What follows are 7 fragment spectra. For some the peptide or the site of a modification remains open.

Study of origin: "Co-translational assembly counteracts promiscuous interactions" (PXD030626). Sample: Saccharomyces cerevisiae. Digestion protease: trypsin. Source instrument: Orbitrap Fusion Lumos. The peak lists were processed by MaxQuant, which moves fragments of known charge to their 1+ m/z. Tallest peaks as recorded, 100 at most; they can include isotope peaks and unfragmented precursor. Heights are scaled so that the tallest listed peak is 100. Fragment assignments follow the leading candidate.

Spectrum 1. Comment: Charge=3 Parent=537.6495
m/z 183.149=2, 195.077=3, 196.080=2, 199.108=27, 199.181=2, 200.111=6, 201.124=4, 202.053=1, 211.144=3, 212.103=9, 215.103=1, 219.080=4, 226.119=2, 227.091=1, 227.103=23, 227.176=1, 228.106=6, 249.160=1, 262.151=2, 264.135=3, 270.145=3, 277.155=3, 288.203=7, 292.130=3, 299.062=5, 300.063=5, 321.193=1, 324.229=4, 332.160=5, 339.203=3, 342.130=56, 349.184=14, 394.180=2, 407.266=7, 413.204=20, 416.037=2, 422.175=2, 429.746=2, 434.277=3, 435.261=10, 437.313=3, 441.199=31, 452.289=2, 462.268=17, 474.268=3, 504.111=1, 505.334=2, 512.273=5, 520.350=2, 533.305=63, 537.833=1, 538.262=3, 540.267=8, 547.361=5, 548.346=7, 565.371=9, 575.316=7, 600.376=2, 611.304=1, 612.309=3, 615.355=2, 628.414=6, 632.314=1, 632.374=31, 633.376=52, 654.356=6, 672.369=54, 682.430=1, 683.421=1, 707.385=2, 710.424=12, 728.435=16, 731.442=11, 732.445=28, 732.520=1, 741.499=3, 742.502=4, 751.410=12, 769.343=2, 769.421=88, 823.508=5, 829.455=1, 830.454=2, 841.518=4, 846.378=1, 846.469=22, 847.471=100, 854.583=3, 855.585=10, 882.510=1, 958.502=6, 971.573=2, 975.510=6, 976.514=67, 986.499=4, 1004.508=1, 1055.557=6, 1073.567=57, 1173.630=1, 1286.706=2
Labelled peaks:
- 288.203: y2 +LR
- 474.268: y4 +GE
- 575.316: y5 +T
- 672.369: y6 +P
- 769.421: y7 +P
- 882.510: y8 +I
- 226.119: b2 +QP
- 339.203: b3 +I
- 452.289: b4 +I
- 565.371: b5 +I
- 728.435: b6 +Y
- 841.518: b7 +I
- 654.356: y6-H2O
- 751.410: y7-H2O
- 321.193: b3-H2O
- 434.277: b4-H2O
- 435.261: b4-NH3
- 547.361: b5-H2O
- 548.346: b5-NH3
- 710.424: b6-H2O
- 823.508: b7-H2O
- 324.229: internal-PII
- 437.313: internal-PIII
- 600.376: internal-PIIIY
Ranking:
* QPIIIYIPPTGELR at M+1 - 99%
Calculated mass: 1608.9239 Da
Source protein: Acetyl-CoA carboxylase (ACC1, Q00955)
Organism: Saccharomyces cerevisiae

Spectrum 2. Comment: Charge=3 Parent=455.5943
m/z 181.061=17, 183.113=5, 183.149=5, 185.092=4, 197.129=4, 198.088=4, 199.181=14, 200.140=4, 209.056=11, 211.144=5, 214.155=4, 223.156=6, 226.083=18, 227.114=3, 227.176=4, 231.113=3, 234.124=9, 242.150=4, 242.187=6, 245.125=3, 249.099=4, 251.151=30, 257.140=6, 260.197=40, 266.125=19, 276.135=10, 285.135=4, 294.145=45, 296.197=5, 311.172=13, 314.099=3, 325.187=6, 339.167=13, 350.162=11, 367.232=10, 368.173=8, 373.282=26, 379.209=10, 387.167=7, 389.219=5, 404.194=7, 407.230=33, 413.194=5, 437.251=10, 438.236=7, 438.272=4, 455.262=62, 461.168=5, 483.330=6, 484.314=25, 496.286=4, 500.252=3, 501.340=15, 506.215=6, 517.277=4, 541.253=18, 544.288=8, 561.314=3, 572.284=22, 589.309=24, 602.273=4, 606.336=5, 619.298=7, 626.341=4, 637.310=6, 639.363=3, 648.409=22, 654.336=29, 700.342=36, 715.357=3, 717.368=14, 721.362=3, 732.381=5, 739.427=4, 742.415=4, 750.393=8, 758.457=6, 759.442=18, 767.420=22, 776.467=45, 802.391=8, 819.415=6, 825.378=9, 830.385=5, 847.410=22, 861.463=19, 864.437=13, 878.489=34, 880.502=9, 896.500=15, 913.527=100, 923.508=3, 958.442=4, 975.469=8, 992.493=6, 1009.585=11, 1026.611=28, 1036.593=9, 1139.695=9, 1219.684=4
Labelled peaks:
- 260.197: y2 +LK
- 373.282: y3 +I
- 501.340: y4 +Q
- 648.409: y5 +F
- 776.467: y6 +Q
- 913.527: y7 +H
- 1026.611: y8 +L
- 1139.695: y9 +L
- 226.083: b2 +(pyro)-EN
- 339.167: b3 +L
- 589.309: b5 +LH
- 717.368: b6 +Q
- 864.437: b7 +F
- 992.493: b8 +Q
- 242.187: y2-H2O
- 483.330: y4-H2O
- 484.314: y4-NH3
- 759.442: y6-NH3
- 896.500: y7-NH3
- 1009.585: y8-NH3
- 209.056: b2-NH3
- 572.284: b5-NH3
- 700.342: b6-NH3
- 847.410: b7-NH3
- 975.469: b8-NH3
- 544.288: b9-H2O^2
- 198.088: a2
- 311.172: a3
- 561.314: a5
- 199.181: internal-LL-CO
- 214.155: internal-QI-CO
- 223.156: internal-LH-CO
- 227.176: internal-LL
- 242.150: internal-QI
- 251.151: internal-LH
- 266.125: internal-HQ
- 276.135: internal-QF
- 379.209: internal-LHQ
- 389.219: internal-FQI
- 404.194: internal-QFQ
- 413.194: internal-HQF
- 517.277: internal-QFQI
- 541.253: internal-HQFQ
Ranking:
* (pyro)-ENLLHQFQILK - 75%
* other - 25%

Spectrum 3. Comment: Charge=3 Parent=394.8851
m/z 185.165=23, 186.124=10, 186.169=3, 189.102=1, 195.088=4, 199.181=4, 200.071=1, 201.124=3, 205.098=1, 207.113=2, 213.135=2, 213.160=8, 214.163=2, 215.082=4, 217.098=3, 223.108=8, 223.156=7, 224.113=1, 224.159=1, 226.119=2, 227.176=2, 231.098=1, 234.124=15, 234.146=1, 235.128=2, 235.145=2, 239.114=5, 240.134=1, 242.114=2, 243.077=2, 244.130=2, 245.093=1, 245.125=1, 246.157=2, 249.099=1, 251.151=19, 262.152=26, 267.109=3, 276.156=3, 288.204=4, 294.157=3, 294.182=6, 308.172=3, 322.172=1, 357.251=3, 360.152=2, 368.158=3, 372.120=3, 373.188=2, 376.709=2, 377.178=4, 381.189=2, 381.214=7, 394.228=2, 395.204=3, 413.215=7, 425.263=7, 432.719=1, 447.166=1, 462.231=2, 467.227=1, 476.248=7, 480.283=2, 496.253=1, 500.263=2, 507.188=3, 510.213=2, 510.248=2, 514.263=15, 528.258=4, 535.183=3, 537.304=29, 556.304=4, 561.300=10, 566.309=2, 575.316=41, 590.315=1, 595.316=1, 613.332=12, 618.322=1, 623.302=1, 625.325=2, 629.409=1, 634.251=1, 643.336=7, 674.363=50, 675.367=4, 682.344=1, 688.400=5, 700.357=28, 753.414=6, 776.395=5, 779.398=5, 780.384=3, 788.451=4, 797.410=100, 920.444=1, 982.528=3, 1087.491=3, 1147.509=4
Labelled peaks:
- 288.204: y2 +LR
- 425.263: y3 +H
- 213.135: y3^2
- 556.304: y4 +M
- 643.336: y5 +S
- 322.172: y5^2
- 700.357: y6 +G
- 797.410: y7 +P
- 982.528: y9 +GK
- 201.124: b2 +SL
- 625.325: y5-H2O
- 682.344: y6-H2O
- 779.398: y7-H2O
- 780.384: y7-NH3
- 240.134: b3-H2O
- 496.253: b10-NH3^2
- 242.114: internal-PGS
- 510.213: internal-PGSMH
- 623.302: internal-PGSMHL
Ranking:
* SLGKPGSMHLR - 99%
Calculated mass: 1181.6339 Da
Source protein: Acetyl-CoA carboxylase (ACC1, Q00955)
Organism: Saccharomyces cerevisiae

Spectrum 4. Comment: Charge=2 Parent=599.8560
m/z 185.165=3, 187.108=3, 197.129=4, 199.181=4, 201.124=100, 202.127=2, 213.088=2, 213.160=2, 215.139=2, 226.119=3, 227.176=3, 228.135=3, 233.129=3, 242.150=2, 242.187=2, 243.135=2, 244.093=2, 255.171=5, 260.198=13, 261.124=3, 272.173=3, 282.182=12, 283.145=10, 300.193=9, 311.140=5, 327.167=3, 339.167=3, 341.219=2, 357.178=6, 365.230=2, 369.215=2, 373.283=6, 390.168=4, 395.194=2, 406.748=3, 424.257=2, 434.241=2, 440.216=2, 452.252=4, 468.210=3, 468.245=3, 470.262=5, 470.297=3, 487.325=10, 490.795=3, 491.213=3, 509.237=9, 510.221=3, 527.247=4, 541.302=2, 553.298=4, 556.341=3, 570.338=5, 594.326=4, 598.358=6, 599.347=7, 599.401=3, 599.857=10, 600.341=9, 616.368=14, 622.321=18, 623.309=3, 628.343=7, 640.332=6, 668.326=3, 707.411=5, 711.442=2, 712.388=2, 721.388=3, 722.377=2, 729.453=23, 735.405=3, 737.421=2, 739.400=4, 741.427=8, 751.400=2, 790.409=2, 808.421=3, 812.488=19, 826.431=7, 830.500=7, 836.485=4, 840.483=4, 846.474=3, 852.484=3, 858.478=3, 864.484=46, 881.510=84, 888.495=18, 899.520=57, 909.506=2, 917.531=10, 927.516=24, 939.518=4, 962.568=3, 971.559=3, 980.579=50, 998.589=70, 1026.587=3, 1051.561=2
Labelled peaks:
- 260.198: y2 +LK
- 373.283: y3 +I
- 487.325: y4 +N
- 616.368: y5 +E
- 729.453: y6 +L
- 365.230: y6^2
- 812.488: y7 +T(-h2o)
- 406.748: y7^2
- 899.520: y8 +S
- 998.589: y9 +V
- 556.341: y10^2 +L
- 201.124: b2 +SL
- 300.193: b3 +V
- 470.262: b5 +ST(-h2o)
- 712.388: b7 +LE
- 826.431: b8 +N
- 939.518: b9 +I
- 242.187: y2-H2O
- 470.297: y4-NH3
- 711.442: y6-H2O
- 881.510: y8-H2O
- 980.579: y9-H2O
- 490.795: y9-H2O^2
- 282.182: b3-H2O
- 369.215: b4-H2O
- 452.252: b5-H2O
- 808.421: b8-H2O
- 599.857: prec^2
- 185.165: internal-LV-CO
- 187.108: internal-VS
- 197.129: internal-T(-h2o)L
- 199.181: internal-IL-CO
- 213.160: internal-LV
- 215.139: internal-LE-CO
- 227.176: internal-IL
- 228.135: internal-NI
- 243.135: internal-LE
- 244.093: internal-EN
- 339.167: internal-LEN-H2O
- 341.219: internal-NIL
- 357.178: internal-LEN
- 440.216: internal-T(-h2o)LEN
- 202.127: b2 isotope
Ranking:
* SLVST(-h2o)LENILK - 75%
* SLVS(-h2o)TLENILK - 15%
Source protein: Acetyl-CoA carboxylase (ACC1, Q00955)
Organism: Saccharomyces cerevisiae

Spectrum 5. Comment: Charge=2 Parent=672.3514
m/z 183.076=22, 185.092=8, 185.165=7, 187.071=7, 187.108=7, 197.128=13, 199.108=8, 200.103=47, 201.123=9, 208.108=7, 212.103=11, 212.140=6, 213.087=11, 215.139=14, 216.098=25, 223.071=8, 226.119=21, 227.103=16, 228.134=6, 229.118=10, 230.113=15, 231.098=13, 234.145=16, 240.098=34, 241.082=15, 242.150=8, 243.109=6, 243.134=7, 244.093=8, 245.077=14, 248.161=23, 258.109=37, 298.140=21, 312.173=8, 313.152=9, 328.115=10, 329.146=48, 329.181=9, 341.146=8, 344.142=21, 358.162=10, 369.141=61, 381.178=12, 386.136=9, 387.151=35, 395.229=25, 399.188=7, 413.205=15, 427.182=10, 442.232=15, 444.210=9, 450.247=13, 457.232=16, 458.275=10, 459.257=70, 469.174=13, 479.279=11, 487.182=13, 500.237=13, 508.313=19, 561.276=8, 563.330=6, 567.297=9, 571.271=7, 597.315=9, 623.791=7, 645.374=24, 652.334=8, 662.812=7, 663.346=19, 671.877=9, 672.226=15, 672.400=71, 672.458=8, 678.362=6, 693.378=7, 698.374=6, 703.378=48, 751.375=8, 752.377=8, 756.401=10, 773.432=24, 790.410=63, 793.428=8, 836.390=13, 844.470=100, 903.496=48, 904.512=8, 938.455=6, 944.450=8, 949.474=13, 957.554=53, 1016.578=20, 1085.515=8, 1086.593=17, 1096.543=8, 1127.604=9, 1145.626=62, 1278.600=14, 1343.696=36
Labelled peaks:
- 248.161: y2 +TK
- 395.229: y3 +F
- 508.313: y4 +I
- 645.374: y5 +H
- 773.432: y6 +Q
- 844.470: y7 +A
- 957.554: y8 +I
- 479.279: y8^2
- 1086.593: y9 +E
- 258.109: b2 +(fo)-QT
- 387.151: b3 +E
- 500.237: b4 +I
- 571.271: b5 +A
- 836.390: b7 +QH
- 949.474: b8 +I
- 1096.543: b9 +F
- 756.401: y6-NH3
- 240.098: b2-H2O
- 241.082: b2-NH3
- 369.141: b3-H2O
- 230.113: a2
- 663.346: prec-H2O^2
- 1343.696: prec
- 442.232: internal-EIAQ
- 450.247: internal-IAQH
Ranking:
* (fo)-QTEIAQHIFTK - 90%
Calculated mass: 1342.6881 Da
Source protein: Methionine--tRNA ligase, cytoplasmic (MES1, P00958)
Organism: Saccharomyces cerevisiae

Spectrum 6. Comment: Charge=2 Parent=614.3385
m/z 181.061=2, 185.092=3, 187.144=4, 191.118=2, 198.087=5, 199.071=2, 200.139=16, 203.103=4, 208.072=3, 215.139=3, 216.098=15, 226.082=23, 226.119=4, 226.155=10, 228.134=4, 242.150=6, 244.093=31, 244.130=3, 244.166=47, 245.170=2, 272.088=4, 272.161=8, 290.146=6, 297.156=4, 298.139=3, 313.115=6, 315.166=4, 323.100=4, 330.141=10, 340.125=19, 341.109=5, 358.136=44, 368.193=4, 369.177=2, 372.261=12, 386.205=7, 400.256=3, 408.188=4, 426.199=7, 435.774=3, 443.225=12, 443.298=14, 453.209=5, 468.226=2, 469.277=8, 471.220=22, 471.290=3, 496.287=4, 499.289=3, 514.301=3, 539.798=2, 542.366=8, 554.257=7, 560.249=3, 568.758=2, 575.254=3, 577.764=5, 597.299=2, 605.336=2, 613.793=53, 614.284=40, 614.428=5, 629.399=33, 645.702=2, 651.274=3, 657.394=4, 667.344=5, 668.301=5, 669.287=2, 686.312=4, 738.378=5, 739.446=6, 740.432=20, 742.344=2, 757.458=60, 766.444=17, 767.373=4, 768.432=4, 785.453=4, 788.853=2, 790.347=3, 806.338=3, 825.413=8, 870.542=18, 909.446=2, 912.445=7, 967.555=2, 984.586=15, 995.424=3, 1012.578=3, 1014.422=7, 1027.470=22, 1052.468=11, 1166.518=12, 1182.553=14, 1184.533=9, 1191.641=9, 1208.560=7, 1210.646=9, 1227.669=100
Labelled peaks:
- 244.166: y2 +PK
- 372.261: y3 +K
- 443.298: y4 +A
- 542.366: y5 +V
- 629.399: y6 +S
- 757.458: y7 +Q
- 870.542: y8 +I
- 435.774: y8^2
- 984.586: y9 +N
- 244.093: b2 +(fo)-SQ
- 358.136: b3 +N
- 471.220: b4 +I
- 686.312: b6 +QS
- 226.155: y2-H2O
- 739.446: y7-H2O
- 740.432: y7-NH3
- 967.555: y9-NH3
- 226.082: b2-H2O
- 340.125: b3-H2O
- 341.109: b3-NH3
- 453.209: b4-H2O
- 668.301: b6-H2O
- 669.287: b6-NH3
- 767.373: b7-H2O
- 216.098: a2
- 330.141: a3
- 443.225: a4
- 605.336: prec-H2O^2
- 1227.669: prec
- 200.139: internal-AK
- 228.134: internal-NI
- 242.150: internal-IQ
- 297.156: internal-QSV-H2O
- 315.166: internal-QSV
- 386.205: internal-QSVA
- 245.170: y2 isotope
Ranking:
* (fo)-SQNIQSVAKPK - 85%
* other - 15%
Calculated mass: 1226.6619 Da
Source protein: Pyruvate carboxylase 2 (PYC2, P32327)
Organism: Saccharomyces cerevisiae

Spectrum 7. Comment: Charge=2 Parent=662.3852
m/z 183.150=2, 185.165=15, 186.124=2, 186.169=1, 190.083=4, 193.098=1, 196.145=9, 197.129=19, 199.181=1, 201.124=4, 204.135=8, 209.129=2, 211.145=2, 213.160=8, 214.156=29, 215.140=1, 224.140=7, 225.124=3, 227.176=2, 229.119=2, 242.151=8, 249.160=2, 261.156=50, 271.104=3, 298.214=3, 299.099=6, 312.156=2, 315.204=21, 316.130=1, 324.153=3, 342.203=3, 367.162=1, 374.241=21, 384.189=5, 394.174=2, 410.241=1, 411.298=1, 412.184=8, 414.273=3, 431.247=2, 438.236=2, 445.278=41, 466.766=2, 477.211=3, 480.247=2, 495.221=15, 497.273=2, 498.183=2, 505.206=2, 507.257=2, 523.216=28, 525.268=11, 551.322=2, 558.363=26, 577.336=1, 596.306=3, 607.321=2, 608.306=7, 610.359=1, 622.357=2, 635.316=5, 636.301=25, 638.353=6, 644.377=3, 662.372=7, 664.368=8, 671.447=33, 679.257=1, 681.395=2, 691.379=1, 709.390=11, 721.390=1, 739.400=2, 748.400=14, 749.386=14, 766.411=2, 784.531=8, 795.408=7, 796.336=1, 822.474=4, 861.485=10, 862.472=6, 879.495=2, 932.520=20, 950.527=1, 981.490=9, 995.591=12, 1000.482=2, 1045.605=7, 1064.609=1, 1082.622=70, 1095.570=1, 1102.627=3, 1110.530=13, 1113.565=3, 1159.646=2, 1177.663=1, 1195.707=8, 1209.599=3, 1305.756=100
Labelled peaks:
- 204.135: y2 +GK
- 261.156: y3 +G
- 374.241: y4 +I
- 445.278: y5 +A
- 558.363: y6 +I
- 671.447: y7 +L
- 784.531: y8 +L
- 995.591: y11 +D(-h2o)GG
- 1082.622: y12 +S
- 1195.707: y13 +L
- 242.151: b2 +QL
- 766.411: b8
- 879.495: b9 +I
- 950.527: b10 +A
- 1177.663: b13 +IGG
- 186.124: y2-H2O
- 1064.609: y12-H2O
- 224.140: b2-H2O
- 225.124: b2-NH3
- 312.156: b3-NH3
- 523.216: b6-NH3
- 635.316: b7-H2O
- 636.301: b7-NH3
- 748.400: b8-H2O
- 749.386: b8-NH3
- 861.485: b9-H2O
- 862.472: b9-NH3
- 932.520: b10-H2O
- 1045.605: b11-H2O
- 1102.627: b12-H2O
- 1159.646: b13-H2O
- 214.156: a2
- 199.181: internal-LL-CO
- 201.124: internal-LS
- 227.176: internal-LL
- 298.214: internal-LIA
- 299.099: internal-SD(-h2o)GG
- 411.298: internal-LLIA
Ranking:
* QLSD(-h2o)GGLLIAIGGK - 85%
* other - 15%
Calculated mass: 1322.7558 Da
Source protein: Acetyl-CoA carboxylase (ACC1, Q00955)
Organism: Saccharomyces cerevisiae